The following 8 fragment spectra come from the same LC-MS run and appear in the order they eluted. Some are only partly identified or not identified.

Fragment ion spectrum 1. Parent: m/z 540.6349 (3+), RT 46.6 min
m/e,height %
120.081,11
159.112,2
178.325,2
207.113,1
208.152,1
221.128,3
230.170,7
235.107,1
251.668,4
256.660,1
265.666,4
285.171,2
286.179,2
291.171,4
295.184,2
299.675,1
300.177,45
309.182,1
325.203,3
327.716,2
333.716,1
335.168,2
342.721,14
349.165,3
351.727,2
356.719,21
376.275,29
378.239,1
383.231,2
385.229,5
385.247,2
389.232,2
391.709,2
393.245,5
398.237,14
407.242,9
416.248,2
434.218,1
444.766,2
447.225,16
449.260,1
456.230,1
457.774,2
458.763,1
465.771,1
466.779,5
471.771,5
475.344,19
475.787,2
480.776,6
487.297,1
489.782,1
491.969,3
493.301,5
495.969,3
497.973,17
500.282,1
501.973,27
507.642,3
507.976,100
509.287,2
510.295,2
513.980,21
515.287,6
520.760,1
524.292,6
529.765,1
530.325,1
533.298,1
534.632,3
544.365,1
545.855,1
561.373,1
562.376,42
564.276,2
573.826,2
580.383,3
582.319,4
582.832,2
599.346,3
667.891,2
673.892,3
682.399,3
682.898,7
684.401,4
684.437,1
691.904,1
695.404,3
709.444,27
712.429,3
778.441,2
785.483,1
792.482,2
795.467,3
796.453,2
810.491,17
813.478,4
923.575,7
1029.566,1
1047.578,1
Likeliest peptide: [TMT6plex]-RGSS[Phospho]ITFSVK[TMT6plex]
Estimated confidence: 98%
Next best: none found
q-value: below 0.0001
Taxon: Mus musculus
Residues the ladder does not order: R1-S3
Matched peaks:
  507.976 precursor-H3PO4³⁺
  300.177 b4-H3PO4²⁺
  562.376 y3
  376.275 y1
  709.444 y4
  356.719 b5-H3PO4²⁺
  475.344 y2
  810.491 y5
  447.225 b6-H2O²⁺
  120.081 imm F
  407.242 b6-H3PO4²⁺
  230.170 cleaved tag
  923.575 y6
  480.776 b7-H3PO4²⁺
  524.292 b8-H3PO4²⁺
  813.478 b6-H3PO4
  265.666 b3²⁺
  599.346 b4-H3PO4
  534.632 precursor-H2O³⁺
  349.165 b4²⁺
  712.429 b5-H3PO4
  564.276 b8-H2O²⁺
  573.826 b9-H3PO4²⁺
  792.482 y5-H2O
  529.765 b7²⁺
  544.365 y3-H2O
  530.325 b3
  456.230 b6²⁺
  235.107 int FS
  256.660 b3-H2O²⁺
  1047.578 b8-H3PO4
  520.760 b7-H2O²⁺
  207.113 int FS-CO

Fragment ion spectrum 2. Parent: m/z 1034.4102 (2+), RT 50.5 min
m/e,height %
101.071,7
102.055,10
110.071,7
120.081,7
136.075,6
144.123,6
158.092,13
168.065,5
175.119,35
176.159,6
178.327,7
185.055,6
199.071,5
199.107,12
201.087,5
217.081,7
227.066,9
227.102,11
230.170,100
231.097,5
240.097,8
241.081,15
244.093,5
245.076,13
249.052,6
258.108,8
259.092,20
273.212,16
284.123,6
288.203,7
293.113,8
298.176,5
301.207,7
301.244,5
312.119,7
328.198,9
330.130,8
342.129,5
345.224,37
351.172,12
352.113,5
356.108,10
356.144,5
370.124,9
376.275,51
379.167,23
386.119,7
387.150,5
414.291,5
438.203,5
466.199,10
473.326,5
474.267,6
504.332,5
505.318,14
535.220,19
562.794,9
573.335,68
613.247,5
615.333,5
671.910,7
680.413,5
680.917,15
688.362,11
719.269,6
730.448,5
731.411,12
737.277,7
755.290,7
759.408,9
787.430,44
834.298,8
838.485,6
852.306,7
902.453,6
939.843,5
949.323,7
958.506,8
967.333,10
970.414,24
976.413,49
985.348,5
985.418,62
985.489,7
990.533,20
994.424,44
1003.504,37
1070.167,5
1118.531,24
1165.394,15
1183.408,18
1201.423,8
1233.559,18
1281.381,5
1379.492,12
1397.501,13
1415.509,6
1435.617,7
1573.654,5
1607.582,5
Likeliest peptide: [TMT6plex]-C[Methylthio]SS[Phospho]SDDDTDVDVEGLR
Estimated confidence: 95%
Next best: none found
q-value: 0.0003
Taxon: Mus musculus
Residues the ladder does not order: S4-D5
Matched peaks:
  230.170 cleaved tag
  573.335 y5
  985.418 precursor-H3PO4²⁺
  787.430 y7
  345.224 y3
  1003.504 y9
  175.119 y1
  1118.531 y10
  379.167 b1
  535.220 b3-H3PO4
  1183.408 b9-H3PO4
  1233.559 y11
  158.092 y1-NH3
  1397.501 b11-H3PO4
  351.172 a1
  688.362 y6
  466.199 b2
  967.333 b7-H3PO4
  102.055 imm E
  328.198 y3-NH3
  330.130 int DVD
  737.277 b5-H3PO4
  288.203 y2
  1435.617 y13
  852.306 b6-H3PO4
  985.489 y9-H2O
  474.267 y4
  902.453 y8
  438.203 a2
  1281.381 b9

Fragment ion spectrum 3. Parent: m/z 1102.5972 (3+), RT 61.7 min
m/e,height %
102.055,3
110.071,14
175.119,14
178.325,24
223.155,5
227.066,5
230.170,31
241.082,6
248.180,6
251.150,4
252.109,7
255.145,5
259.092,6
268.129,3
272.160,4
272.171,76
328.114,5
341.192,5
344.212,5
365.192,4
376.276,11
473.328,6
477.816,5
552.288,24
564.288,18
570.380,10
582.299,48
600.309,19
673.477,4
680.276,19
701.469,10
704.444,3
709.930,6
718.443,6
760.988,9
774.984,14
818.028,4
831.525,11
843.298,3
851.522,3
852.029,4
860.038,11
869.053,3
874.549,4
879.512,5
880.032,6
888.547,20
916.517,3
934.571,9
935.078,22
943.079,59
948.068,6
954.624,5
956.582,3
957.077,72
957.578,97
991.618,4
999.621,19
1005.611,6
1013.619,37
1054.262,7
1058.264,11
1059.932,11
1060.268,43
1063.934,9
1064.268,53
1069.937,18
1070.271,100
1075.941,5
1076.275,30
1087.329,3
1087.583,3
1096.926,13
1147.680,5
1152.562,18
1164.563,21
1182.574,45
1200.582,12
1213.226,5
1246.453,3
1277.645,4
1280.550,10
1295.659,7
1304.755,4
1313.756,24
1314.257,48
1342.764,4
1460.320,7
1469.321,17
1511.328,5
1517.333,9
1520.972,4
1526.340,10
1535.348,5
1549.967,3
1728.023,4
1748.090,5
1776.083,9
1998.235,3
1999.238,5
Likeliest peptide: [TMT6plex]-NK[TMT6plex]PRPPSLSLLGGHLPSTLSDGPSS[Phospho]PR
Estimated confidence: 95%
Next best: none found
Taxon: Mus musculus
Residues the ladder does not order: P3-R4, P5-S9, P16-D21, G22-S25
Matched peaks:
  957.578 b14²⁺ iso1
  272.171 y2
  957.077 b14²⁺
  582.299 y6-H3PO4
  1314.257 b21²⁺ iso1
  1182.574 y12-H3PO4
  1013.619 b15²⁺
  230.170 cleaved tag
  1313.756 b21²⁺
  888.547 b13²⁺
  680.276 y6
  1069.937 precursor-H3PO4³⁺
  175.119 y1
  110.071 imm H
  774.984 b10²⁺
  1096.926 precursor-NH3³⁺
  860.038 b12²⁺
  831.525 b11²⁺
  1280.550 y12
  701.469 b2
  1776.083 b13
  1517.333 b26-H3PO4²⁺
  252.109 int GGH
  1295.659 y13-H3PO4
  880.032 b13-NH3²⁺
  948.068 b14-H2O²⁺
  709.930 b9-NH3²⁺
  718.443 b9²⁺
  344.212 b1
  477.816 b4²⁺
  1748.090 a13
  1147.680 b18-NH3²⁺
  255.145 y2-NH3
  954.624 b4
  341.192 y3-H3PO4
  1304.755 b21-H2O²⁺
  673.477 a2
  852.029 b12-NH3²⁺ iso1
  365.192 int LGGH
  851.522 b12-NH3²⁺

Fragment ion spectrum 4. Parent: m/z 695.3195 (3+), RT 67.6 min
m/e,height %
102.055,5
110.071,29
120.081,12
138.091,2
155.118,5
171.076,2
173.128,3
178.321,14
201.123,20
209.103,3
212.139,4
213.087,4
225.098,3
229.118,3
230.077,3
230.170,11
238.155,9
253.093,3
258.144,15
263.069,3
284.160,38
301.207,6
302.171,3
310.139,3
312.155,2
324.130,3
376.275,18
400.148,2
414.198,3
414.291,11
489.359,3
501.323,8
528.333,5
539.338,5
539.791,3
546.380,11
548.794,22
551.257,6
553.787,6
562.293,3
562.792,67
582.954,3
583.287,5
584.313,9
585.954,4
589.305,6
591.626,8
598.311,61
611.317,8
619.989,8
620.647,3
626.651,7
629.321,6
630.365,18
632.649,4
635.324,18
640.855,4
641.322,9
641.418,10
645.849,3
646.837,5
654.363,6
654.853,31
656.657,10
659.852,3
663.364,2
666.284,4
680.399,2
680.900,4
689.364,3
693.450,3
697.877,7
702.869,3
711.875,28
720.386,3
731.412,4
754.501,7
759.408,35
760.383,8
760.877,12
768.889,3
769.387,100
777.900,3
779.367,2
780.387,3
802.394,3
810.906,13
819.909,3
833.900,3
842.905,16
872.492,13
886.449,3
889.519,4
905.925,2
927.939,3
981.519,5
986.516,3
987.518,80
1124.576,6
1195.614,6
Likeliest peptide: [TMT6plex]-AISEELDHALNDM[Oxidation]TS[Phospho]I
Estimated confidence: 85%
Next best: [TMT6plex]-AISEELDHALNDM[Oxidation]T[Phospho]SI - 10%
The fragments leave the site open.
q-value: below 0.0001
Taxon: Mus musculus
Residues the ladder does not order: T14-I16
Matched peaks for the first candidate:
  769.387 b12²⁺
  987.518 b7
  562.792 b8²⁺
  598.311 b9²⁺
  759.408 b5
  654.853 b10²⁺
  110.071 imm H
  711.875 b11²⁺
  201.123 y2-H3PO4
  630.365 b4
  842.905 b13²⁺
  872.492 b6
  760.877 b12-NH3²⁺
  230.170 cleaved tag
  414.291 b2
  760.383 b12-H2O²⁺
  501.323 b3
  589.305 b9-H2O²⁺
  301.207 b1
  1124.576 b8
  1195.614 b9
  553.787 b8-H2O²⁺
  102.055 imm E
  731.412 a5
  209.103 int HA
  253.093 int DH
  833.900 b13-H2O²⁺
  225.098 int DH-CO
  702.869 b11-H2O²⁺
  229.118 int LD
  414.198 int ALND
  324.130 int DHA
  927.939 b15-H3PO4²⁺
  230.077 int ND
  302.171 y3-H3PO4
  263.069 int DM[Oxidation]
  645.849 b10-H2O²⁺
  400.148 y3

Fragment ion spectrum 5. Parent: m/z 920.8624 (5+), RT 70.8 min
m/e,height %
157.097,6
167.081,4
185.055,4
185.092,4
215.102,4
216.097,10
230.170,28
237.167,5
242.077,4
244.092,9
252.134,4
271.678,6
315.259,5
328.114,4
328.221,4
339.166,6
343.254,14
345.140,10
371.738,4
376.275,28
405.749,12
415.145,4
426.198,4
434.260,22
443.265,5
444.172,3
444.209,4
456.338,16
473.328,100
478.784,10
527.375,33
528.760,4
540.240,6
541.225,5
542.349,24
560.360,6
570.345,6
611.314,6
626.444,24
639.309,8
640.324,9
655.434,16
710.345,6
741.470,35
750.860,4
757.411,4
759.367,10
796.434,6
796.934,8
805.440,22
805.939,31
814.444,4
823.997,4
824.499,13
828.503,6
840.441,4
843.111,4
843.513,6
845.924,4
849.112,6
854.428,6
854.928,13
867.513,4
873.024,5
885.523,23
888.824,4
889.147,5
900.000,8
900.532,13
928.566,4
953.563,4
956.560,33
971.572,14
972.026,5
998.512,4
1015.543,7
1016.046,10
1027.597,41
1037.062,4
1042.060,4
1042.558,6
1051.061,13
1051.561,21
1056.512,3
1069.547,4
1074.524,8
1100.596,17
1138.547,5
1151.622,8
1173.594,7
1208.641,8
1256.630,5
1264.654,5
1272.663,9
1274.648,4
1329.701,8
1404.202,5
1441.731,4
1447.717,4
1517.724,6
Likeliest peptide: [TMT6plex]-LLAVDSGAAPSDDK[TMT6plex]GSSAVTNELC[Methylthio]SPPGSSNVAGTSLS[Phospho]PK[TMT6plex]
Estimated confidence: 99%
Next best: none found
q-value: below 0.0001
Taxon: Mus musculus
Residues the ladder does not order: P10-D13, G15-S16, T20-E22, L23-S25, P26-V32, G34-T35, S36-L37
Matched peaks:
  473.328 y2
  1027.597 b9
  741.470 b5
  527.375 b3
  956.560 b8
  805.939 y15-H3PO4²⁺ iso1
  376.275 y1
  230.170 cleaved tag
  626.444 b4
  542.349 y3-H3PO4
  885.523 b7
  805.440 y15-H3PO4²⁺
  1051.561 b18²⁺ iso1
  1100.596 b19²⁺
  655.434 y4-H3PO4
  456.338 b2
  971.572 y8-H3PO4
  343.254 b1
  1051.061 b18²⁺
  900.532 y7-H3PO4
  345.140 int TNE
  216.097 int TN
  1016.046 b17²⁺ iso1
  244.092 int NE
  640.324 y3
  1272.663 b22²⁺
  900.000 b14²⁺
  1015.543 b17²⁺
  828.503 b6
  1042.558 b18-H2O²⁺ iso1
  540.240 int PPGSSN
  339.166 int SPPG
  843.513 y6-H3PO4
  157.097 int PS-CO
  271.678 y3-H3PO4²⁺
  854.428 y15²⁺
  237.167 y2²⁺
  972.026 b16²⁺
  1264.654 y10-H2O
  315.259 a1
  928.566 a8
  252.134 int PPG
  167.081 int PS-H2O
  998.512 y7
  215.102 int VD
  1441.731 b13
  371.738 y5-H3PO4²⁺
  415.145 int PSDD
  444.209 int VTNE
  867.513 b7-H2O
  840.441 y5
  1069.547 y8
  185.092 int PS
  328.221 y4-H3PO4²⁺
  426.198 int PPGSS
  1042.060 b18-H2O²⁺

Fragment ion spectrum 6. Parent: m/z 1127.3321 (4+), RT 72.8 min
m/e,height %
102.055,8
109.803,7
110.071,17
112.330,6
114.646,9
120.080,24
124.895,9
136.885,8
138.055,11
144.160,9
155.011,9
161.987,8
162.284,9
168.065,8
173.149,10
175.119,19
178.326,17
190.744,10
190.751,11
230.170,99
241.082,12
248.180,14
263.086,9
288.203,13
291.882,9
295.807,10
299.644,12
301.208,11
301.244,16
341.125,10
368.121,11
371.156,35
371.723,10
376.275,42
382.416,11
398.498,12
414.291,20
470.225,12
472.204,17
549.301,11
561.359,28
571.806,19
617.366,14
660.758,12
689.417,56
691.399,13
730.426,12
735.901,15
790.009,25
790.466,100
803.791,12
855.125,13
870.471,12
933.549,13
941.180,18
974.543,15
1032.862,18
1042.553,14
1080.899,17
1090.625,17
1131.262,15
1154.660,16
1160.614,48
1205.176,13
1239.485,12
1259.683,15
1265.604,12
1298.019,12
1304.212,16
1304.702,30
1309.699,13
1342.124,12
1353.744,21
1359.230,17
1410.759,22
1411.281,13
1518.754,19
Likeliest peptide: [TMT6plex]-ALFQTPSADVEEANVS[Phospho]ETGASVENGDK[TMT6plex]TFISQLK[TMT6plex]R
Estimated confidence: 80%
Next best: [TMT6plex]-ALFQTPSADVEEANVSET[Phospho]GASVENGDK[TMT6plex]TFISQLK[TMT6plex]R - 10%
The fragments leave the site open.
Taxon: Mus musculus
Matched peaks for the first candidate:
  790.466 b5
  230.170 cleaved tag
  689.417 b4
  1160.614 b9
  371.156 int PSAD
  1304.702 y20-H3PO4²⁺ iso1
  561.359 b3
  790.009 y9²⁺
  120.080 imm F
  1410.759 y22-H3PO4²⁺
  1353.744 y21-H3PO4²⁺
  414.291 b2
  175.119 y1
  1090.625 y15²⁺
  1154.660 y17²⁺
  1304.212 y20-H3PO4²⁺
  974.543 b7
  1259.683 b10
  1205.176 y18²⁺
  470.225 int PSADV
  803.791 y18³⁺
  301.208 b1
  102.055 imm E

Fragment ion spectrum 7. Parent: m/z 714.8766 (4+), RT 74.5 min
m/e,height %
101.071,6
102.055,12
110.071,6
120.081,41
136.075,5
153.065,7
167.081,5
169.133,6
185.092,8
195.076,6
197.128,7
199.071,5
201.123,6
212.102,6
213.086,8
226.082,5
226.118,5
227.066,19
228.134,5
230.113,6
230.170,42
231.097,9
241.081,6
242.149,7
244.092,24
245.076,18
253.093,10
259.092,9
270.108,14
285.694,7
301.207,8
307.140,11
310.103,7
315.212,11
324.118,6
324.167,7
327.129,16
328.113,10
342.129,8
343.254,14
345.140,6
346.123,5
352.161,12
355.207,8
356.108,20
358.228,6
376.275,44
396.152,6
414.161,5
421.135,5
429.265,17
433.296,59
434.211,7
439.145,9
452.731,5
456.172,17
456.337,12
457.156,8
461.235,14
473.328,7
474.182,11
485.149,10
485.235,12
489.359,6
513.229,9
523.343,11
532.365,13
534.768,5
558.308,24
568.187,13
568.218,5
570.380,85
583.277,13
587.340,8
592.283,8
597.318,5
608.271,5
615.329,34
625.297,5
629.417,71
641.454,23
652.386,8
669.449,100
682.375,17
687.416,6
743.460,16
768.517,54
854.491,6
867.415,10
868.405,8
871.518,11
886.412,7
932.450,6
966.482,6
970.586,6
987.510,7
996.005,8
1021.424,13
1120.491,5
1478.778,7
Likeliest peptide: [TMT6plex]-IINVVPGDS[Phospho]GVYSFEVQNPVGK[TMT6plex]
Estimated confidence: 55%
Next best: [TMT6plex]-IINVVPGDSGVYS[Phospho]FEVQNPVGK[TMT6plex] - 35%; [TMT6plex]-IINVVPGDSGVY[Phospho]SFEVQNPVGK[TMT6plex] - 10%
The fragments leave the site open.
Taxon: Mus musculus
Matched peaks for the first candidate:
  669.449 b4
  570.380 b3
  629.417 y4
  433.296 y2
  768.517 b5
  376.275 y1
  230.170 cleaved tag
  120.081 imm F
  641.454 a4
  743.460 y5
  343.254 b1
  270.108 int PGD
  532.365 y3
  456.337 b2
  102.055 imm E
  871.518 y6
  315.212 y4²⁺
  996.005 y17-H3PO4²⁺
  1478.778 y11-H2O
  197.128 int VP
  101.071 imm Q
  970.586 y7
  212.102 int NP
  169.133 int VP-CO
  854.491 y6-NH3
  136.075 imm Y
  228.134 int IN

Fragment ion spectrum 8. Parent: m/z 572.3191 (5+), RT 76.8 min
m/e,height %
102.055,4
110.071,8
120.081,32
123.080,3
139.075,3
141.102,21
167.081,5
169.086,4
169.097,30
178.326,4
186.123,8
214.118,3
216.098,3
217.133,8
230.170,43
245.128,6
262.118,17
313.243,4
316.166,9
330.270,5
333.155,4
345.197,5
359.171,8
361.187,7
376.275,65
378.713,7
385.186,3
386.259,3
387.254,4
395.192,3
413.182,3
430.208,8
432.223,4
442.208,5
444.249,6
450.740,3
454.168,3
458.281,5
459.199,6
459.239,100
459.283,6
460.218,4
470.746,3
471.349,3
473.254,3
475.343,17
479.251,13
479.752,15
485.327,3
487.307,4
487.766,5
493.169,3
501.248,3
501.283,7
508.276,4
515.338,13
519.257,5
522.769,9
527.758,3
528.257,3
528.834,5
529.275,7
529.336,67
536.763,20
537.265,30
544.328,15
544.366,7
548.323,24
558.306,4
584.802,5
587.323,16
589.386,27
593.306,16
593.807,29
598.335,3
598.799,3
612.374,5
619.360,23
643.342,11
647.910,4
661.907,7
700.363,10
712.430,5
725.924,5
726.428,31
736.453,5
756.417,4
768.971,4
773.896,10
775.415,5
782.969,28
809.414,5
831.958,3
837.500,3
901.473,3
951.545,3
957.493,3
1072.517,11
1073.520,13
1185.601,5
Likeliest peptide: [TMT6plex]-DIEIK[TMT6plex]PS[Phospho]VELPFNTFNVK[TMT6plex]
Estimated confidence: 99%
Next best: none found
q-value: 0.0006
Taxon: Mus musculus
Residues the ladder does not order: I4-K5, P6-E9, P11-F12
Matched peaks:
  529.336 b5²⁺
  376.275 y1
  230.170 cleaved tag
  120.081 imm F
  726.428 b9-H3PO4²⁺
  782.969 b10-H3PO4²⁺
  589.386 y3
  475.343 y2
  587.323 b3
  359.171 int PFN
  661.907 b8-H3PO4²⁺
  361.187 int FNV
  736.453 y4
  458.281 b2
  612.374 b7-H3PO4²⁺
  345.197 b1
  775.415 b9²⁺
  102.055 imm E
  460.218 int PFNT
  598.335 y8²⁺
  831.958 b10²⁺
  493.169 int PS[Phospho]VE
  951.545 y6
  837.500 y5

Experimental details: The biological material was derived from Mus musculus. Experimental condition: strain: C57BL/6J; material: quadriceps muscle; extract: TiO2 phosphopeptide enrichment (acetyl-lysine flow-through); sex: female; mixed groups: young, aged, aged + Corylin, pooled reference. The proteins underwent trypsin digestion. Mass spectrometer: Orbitrap Fusion Lumos.